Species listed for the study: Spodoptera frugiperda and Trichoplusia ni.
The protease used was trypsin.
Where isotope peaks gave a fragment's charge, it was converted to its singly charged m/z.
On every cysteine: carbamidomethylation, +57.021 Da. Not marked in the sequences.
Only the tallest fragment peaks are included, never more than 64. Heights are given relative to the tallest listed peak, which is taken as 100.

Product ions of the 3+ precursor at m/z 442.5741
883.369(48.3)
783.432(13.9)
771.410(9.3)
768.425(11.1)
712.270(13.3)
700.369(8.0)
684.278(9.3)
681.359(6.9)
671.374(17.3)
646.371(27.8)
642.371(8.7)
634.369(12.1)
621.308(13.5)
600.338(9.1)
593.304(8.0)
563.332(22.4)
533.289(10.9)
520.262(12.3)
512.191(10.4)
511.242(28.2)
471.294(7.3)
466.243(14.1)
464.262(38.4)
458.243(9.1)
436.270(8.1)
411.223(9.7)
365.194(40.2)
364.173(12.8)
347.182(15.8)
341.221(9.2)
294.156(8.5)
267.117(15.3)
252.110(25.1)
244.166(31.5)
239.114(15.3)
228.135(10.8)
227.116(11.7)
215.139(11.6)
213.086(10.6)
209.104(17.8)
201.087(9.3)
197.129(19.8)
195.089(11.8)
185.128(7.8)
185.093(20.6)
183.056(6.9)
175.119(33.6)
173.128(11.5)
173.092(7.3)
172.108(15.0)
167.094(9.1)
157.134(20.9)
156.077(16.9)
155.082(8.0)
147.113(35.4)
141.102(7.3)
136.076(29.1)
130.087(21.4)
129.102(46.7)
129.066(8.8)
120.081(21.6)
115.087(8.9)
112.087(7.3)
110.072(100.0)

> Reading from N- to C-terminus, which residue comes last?
Histidine, H.

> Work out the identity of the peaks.
156.077 y1+ +H | 227.116 y2+ +A | 364.173 y3+ +H | 520.262 y5+ +GV | 621.308 y6+ +T | 252.110 b2+ +HN | 365.194 b3+ +L | 464.262 b4+ +V | 563.332 b5+ +V | 634.369 b6+ +A | 209.104 y2-H2O+ | 347.182 b3-H2O+ | 436.270 a4+ | 294.156 GVH internal | 341.221 VVAA internal | 110.072 imm. H

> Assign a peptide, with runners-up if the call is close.
HNLVVAATGVHAH 0.99

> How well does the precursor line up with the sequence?
The mass error is +0.3 ppm, as the calculated m/z is 442.5739.

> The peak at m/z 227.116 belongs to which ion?
You are looking at y2+ at m/z 227.116, which corresponds to the last 2 residues (AH), charge 1+.